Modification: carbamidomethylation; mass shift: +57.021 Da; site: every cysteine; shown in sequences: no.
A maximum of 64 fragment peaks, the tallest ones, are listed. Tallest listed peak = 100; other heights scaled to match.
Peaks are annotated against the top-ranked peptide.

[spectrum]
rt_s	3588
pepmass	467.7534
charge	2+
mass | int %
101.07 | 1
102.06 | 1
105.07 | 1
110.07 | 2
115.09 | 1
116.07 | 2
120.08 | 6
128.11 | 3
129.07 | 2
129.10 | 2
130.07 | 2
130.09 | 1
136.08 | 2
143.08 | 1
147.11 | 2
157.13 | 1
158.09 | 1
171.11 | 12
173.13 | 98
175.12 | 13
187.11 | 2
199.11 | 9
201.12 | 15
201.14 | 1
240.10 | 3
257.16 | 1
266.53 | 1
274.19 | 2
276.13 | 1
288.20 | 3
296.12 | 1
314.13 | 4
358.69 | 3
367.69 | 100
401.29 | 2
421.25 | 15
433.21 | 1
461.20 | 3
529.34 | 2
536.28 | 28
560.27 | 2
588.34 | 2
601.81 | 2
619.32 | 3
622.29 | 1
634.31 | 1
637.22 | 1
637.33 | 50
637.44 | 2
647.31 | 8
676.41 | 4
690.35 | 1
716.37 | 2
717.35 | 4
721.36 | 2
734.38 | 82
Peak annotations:
- F immonium, 120.08
- y1-NH3+, 158.09
- int PT-CO, 171.11
- a2+, 173.13
- y1+, 175.12
- int PT, 199.11
- b2+, 201.12
- y2-NH3+, 257.16
- y2+, 274.19
- int PTD-H2O, 296.12
- int PTD, 314.13
- y6-H2O++, 358.69
- y6++, 367.69
- y3+, 421.25
- int PTDF, 461.20
- y4+, 536.28
- int PTDFV, 560.27
- y5-H2O+, 619.32
- y5+, 637.33
- y6-H2O+, 716.37
- y6-NH3+, 717.35
- y6+, 734.38
Likeliest peptide: SIPTDFVR
ID confidence: almost certain, 99%
Chemical formula: C42H67N11O13 | Precursor mass error: +0.3 ppm | Matched intensity: 87% | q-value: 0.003

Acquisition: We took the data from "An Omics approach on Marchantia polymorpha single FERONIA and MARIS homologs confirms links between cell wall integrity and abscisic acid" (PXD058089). Sample origin: Marchantia polymorpha. Sample conditions: run type: fraction series; material: thallus with rhizoids; pooled conditions: Tak-1, Tak-2, Mpfer-1, Mpmri-1; extract: strong cation exchange fractionation; fraction: SCX fraction 7. Proteins were cut into peptides with trypsin. Recorded with HCD fragmentation (instrument: Q Exactive Plus).